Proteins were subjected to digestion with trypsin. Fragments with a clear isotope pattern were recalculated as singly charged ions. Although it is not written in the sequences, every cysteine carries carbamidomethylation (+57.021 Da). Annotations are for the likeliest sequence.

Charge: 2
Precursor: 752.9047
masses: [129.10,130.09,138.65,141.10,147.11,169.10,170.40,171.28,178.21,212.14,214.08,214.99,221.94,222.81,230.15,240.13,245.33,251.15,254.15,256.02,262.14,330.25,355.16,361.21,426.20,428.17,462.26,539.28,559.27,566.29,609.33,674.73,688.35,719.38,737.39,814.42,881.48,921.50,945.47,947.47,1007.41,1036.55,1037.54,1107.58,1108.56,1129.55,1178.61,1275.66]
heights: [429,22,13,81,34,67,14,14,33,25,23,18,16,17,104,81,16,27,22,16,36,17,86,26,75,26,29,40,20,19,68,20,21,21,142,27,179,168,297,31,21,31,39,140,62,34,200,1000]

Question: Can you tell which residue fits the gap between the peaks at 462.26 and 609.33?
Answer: The interval measures 147.07 and matches phenylalanine (F), residue mass 147.07.

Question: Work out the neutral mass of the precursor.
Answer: Neutral mass = 2 × (m/z − 1.00728) = 1503.795 Da.

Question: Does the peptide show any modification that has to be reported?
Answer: Yes. Modification list: deamidation on N6.

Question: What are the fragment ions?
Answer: 147.11 y1, 262.14 y2, 361.21 y3, 462.26 y4, 609.33 y5, 737.39 y6, 921.50 y8, 1107.58 y10, 1178.61 y11, 1275.66 y12, 230.15 b2, 129.10 y1-H2O, 130.09 y1-NH3, 719.38 y6-H2O, 212.14 b2-H2O, 566.29 b6-H2O, 141.10 int PA-CO, 169.10 int PA, 240.13 int PAA, 355.16 int PAAN(deam), 426.20 int PAAN(deam)A, 539.28 int PAAN(deam)AI

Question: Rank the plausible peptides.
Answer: TKPAAN(deam)AIQFTVDK - 98%

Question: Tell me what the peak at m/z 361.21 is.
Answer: The peak at m/z 361.21 is y3: the last 3 residues (VDK), charge 1+.

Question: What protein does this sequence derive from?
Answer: Ribonucleoside-diphosphate reductase (LOC118281586, A0A9R0DJZ0, Spodoptera frugiperda), residues 747 to 760; the same sequence is also encoded elsewhere (other genes: 2).

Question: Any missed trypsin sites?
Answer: There are none.

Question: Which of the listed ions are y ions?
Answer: y1, y2, y3, y4, y5, y6, y8, y10, y11 and y12.